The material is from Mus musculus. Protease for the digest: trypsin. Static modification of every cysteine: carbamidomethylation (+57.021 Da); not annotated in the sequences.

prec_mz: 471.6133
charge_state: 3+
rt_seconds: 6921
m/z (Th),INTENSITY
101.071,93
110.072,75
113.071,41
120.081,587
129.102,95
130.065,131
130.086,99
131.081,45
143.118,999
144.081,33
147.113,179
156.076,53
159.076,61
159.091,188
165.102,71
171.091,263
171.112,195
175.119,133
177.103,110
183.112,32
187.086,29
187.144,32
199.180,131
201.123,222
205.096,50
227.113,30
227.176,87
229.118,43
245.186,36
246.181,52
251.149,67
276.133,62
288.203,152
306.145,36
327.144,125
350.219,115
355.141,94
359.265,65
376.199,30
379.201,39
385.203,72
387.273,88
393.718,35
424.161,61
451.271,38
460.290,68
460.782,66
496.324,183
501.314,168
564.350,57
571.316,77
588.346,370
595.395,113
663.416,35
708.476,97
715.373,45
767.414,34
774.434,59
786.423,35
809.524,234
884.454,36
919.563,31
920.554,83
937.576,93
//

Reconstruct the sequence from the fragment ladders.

Since the precursor at m/z 471.6133 has charge 3+, its neutral mass is 1411.818 Da.

Here is the y series, read from the C-terminus and starting from water plus a proton (19.018):
y1 147.113: +128.095 = K
y2 246.181: +99.068 = V
y3 359.265: +113.084 = L/I
y4 496.324: +137.059 = H
y5 595.395: +99.071 = V
y6 708.476: +113.081 = L/I
y7 809.524: +101.048 = T
y8 937.576: +128.052 = Q
Remaining mass between the last y ion and MH+: 475.25 = a gap, not read here

These singly charged ions give only part of the sequence: <gap 475.25>QTLVHLVK. L is written for L/I.

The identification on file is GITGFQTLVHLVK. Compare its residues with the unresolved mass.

- GITGF: calculated 475.243, observed 475.25
Whole peptide: calculated 1411.819 Da, measured 1411.818.

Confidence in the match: confident, 99%
Labelled peaks: {"143.12": "a2", "120.08": "imm. F", "809.52": "y7", "171.11": "b2", "496.32": "y4", "147.11": "y1", "350.22": "int(LVH)", "595.40": "y5", "177.10": "int(GF-CO)", "130.09": "y1-NH3", "708.48": "y6", "129.10": "y1-H2O", "101.07": "imm. Q", "937.58": "y8", "920.55": "y8-NH3", "110.07": "imm. H", "460.29": "y8-H2O²⁺", "251.15": "int(HL)", "460.78": "y8-NH3²⁺", "359.27": "y3", "276.13": "int(FQ)", "159.08": "int(TG)", "246.18": "y2", "205.10": "int(GF)", "131.08": "int(TG-CO)", "306.15": "int(TGF)", "919.56": "y8-H2O"}